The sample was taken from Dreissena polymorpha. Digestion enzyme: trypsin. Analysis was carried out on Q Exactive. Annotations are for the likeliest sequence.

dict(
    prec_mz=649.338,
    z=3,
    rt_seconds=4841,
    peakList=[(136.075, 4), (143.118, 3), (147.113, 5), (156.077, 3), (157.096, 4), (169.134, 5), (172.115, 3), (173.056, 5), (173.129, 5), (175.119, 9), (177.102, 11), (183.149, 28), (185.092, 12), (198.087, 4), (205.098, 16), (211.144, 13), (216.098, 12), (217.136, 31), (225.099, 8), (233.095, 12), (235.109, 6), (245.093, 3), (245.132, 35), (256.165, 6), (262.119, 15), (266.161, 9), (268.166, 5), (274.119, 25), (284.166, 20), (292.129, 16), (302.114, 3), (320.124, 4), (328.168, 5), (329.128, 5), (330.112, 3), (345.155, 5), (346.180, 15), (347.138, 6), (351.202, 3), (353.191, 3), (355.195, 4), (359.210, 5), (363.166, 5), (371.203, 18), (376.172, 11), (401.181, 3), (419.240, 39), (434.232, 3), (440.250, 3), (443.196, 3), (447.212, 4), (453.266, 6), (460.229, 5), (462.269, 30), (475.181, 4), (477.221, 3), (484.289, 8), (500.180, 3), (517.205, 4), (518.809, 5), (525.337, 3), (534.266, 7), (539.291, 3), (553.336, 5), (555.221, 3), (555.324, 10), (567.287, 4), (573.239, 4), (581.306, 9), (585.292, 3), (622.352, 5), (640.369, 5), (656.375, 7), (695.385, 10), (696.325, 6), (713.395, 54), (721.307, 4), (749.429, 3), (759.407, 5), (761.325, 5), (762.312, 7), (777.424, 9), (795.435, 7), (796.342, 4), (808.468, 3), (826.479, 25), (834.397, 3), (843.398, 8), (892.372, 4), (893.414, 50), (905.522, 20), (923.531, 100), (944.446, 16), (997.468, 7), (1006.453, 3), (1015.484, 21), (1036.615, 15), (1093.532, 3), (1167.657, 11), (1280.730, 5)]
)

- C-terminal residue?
  Lysine, symbol K.

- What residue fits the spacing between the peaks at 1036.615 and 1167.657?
  A gap of 131.042 fits methionine (M), residue mass 131.040.

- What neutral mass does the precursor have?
  In daltons, 1944.992, from (m/z − 1.00728) × 3.

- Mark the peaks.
  147.113: y1
371.203: y3
484.289: y4
555.324: y5
656.375: y6
713.395: y7
826.479: y8
923.531: y9
462.269: y9++
1036.615: y10
518.809: y10++
1167.657: y11
1280.730: y12
173.056: b2
320.124: b3
266.161: y2-H2O
353.191: y3-H2O
177.102: y3-H2O++
695.385: y7-H2O
808.468: y8-H2O
905.522: y9-H2O
453.266: y9-H2O++
302.114: b3-H2O
517.205: b5-H2O
761.325: b7-H2O
762.312: b7-NH3
892.372: b8-H2O
292.129: a3
268.166: internal PLG
328.168: internal TML-H2O
329.128: internal NTM-H2O
345.155: internal FNT-H2O
346.180: internal TML
347.138: internal NTM
363.166: internal FNT
376.172: internal MLM
440.250: internal PLGTA
477.221: internal TMLM
553.336: internal PLGTAL

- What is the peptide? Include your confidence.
  GDFNTMLMLPLGTALSHK
Est. probability: 0.90

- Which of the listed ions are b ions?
  b2 and b3.

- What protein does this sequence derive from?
  Vitellogenin domain-containing protein (DPMN_192633, A0A9D4BFA6), residues 453 to 470.

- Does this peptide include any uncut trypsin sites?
  The peptide contains none.

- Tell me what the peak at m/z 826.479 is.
  Peak at m/z 826.479, assigned y8: the last 8 residues (LGTALSHK), charge 1+.